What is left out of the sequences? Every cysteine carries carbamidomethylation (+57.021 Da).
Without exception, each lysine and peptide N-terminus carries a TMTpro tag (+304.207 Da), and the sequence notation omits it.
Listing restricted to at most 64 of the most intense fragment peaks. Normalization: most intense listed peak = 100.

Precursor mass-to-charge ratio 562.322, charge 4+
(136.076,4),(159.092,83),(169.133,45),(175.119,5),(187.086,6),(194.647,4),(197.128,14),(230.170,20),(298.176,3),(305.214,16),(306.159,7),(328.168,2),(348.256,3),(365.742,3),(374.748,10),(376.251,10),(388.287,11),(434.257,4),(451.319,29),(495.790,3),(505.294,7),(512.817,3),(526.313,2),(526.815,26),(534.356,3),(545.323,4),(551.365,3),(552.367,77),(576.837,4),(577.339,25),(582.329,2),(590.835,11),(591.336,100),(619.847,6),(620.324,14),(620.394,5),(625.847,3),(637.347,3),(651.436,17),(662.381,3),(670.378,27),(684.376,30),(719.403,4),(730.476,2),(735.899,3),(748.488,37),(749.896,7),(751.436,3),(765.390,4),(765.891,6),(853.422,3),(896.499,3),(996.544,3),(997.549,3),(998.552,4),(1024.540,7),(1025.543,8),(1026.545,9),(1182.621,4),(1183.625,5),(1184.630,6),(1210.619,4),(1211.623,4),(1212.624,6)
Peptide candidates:
1. AEDKEWMPVTK, 99%
Modified residues: only the fixed ones
Calculated mass: 2245.2598 Da
Matched intensity: 68%
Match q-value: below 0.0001
Taxon: Homo sapiens
Observed mass: 2245.259 Da
Stretches of unproven order: none
Marked peaks: 159.092 imm(W); 169.133 internal-PV-CO; 197.128 internal-PV; 298.176 internal-PVT; 305.214 intact tag; 328.168 internal-MPV; 348.256 a1; 365.742 y4-H2O++; 374.748 y4++; 376.251 b1; 451.319 y1; 505.294 b2; 526.815 b4++; 534.356 y2-H2O; 552.367 y2; 582.329 b5-H2O++; 591.336 b5++; 620.324 b3; 651.436 y3; 684.376 b6++; 730.476 y4-H2O; 748.488 y4; 749.896 b7++

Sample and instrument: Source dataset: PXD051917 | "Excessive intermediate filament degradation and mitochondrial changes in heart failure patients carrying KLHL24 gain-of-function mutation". Species of origin: Homo sapiens. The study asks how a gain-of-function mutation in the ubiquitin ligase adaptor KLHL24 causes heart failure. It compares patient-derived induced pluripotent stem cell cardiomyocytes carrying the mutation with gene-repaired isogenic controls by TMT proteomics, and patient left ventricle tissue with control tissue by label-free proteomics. Digestion enzyme: trypsin. Acquisition details: instrument Orbitrap Exploris 480, fragmentation HCD.